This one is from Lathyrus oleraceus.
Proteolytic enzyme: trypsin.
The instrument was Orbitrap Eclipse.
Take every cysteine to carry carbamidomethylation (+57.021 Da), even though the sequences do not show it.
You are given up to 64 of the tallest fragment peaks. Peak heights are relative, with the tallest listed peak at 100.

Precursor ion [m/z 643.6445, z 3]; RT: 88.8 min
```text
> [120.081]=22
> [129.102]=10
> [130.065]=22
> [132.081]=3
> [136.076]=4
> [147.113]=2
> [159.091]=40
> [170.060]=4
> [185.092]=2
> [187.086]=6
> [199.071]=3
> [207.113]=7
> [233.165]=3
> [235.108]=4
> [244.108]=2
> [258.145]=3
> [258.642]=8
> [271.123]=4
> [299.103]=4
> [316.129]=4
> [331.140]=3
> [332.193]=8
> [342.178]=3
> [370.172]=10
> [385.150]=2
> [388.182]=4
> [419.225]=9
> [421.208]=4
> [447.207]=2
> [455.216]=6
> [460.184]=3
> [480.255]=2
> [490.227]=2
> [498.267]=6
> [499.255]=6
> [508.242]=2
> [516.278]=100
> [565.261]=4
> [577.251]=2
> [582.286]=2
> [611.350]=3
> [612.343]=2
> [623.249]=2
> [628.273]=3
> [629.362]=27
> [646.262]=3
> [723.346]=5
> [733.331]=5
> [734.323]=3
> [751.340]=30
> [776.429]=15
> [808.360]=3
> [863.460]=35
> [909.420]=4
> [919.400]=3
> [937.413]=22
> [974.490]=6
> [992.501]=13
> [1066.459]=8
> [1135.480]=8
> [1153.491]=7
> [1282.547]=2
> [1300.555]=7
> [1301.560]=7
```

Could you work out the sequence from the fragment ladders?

The precursor m/z of 643.6445 at charge 3+ translates to a neutral mass of 1927.912 Da.

y ions, from the C-terminus, starting at water plus a proton (19.018):
y1 147.113: +128.095 = K
y3 332.193: +185.080 = a gap, perhaps A + N, or G + Q
y4 419.225: +87.032 = S
y5 516.278: +97.053 = P
y6 629.362: +113.084 = L/I
y7 776.429: +147.067 = F
y8 863.460: +87.031 = S
y9 992.501: +129.041 = E
Delta mass, final y ion to intact peptide (MH+): 936.42 = a stretch of undetermined residues

b series read N-terminus first; origin at a proton (1.007):
b? 421.208: +420.201 = a stretch of undetermined residues
b? 508.242: +87.034 = S
b? 565.261: +57.019 = G
b? 751.340: +186.079 = W
b? 937.413: +186.073 = W
b? 1066.459: +129.046 = E
b? 1153.491: +87.032 = S
b? 1300.555: +147.064 = F

That gives [420.201 Da]SGWWESFLPS[185.080 Da]K; these steps do not settle the rest. L stands for leucine or isoleucine, which have the same mass.

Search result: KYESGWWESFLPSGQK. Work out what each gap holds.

Gap 420.201 -> KYE (420.201)
Gap 185.080 -> GQ (185.080)
The whole peptide comes to 1927.910 Da, against 1927.912 measured.

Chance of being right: 99%
Fragment assignments: 120.08 [imm. F] | 129.10 [y_1-H2O] | 136.08 [imm. Y] | 147.11 [y_1] | 159.09 [imm. W] | 185.09 [int PS] | 207.11 [int SF-CO] | 235.11 [int SF] | 244.11 [int GW] | 258.15 [y_2-NH3] | 258.64 [y_5^2+] | 316.13 [int WE] | 331.14 [int SGW] | 332.19 [y_3] | 370.17 [int PSGQ] | 419.23 [y_4] | 421.21 [b_3] | 460.18 [int ESGW] | 490.23 [b_4-H2O] | 498.27 [y_5-H2O] | 499.26 [y_5-NH3] | 508.24 [b_4] | 516.28 [y_5] | 565.26 [b_5] | 577.25 [b_9^2+] | 611.35 [y_6-H2O] | 629.36 [y_6] | 723.35 [a_6] | 733.33 [b_6-H2O] | 751.34 [b_6] | 776.43 [y_7] | 863.46 [y_8] | 909.42 [a_7] | 919.40 [b_7-H2O] | 937.41 [b_7] | 974.49 [y_9-H2O] | 992.50 [y_9] | 1066.46 [b_8] | 1135.48 [b_9-H2O] | 1153.49 [b_9] | 1282.55 [b_10-H2O] | 1300.56 [b_10] | 1301.56 [b_10 isotope]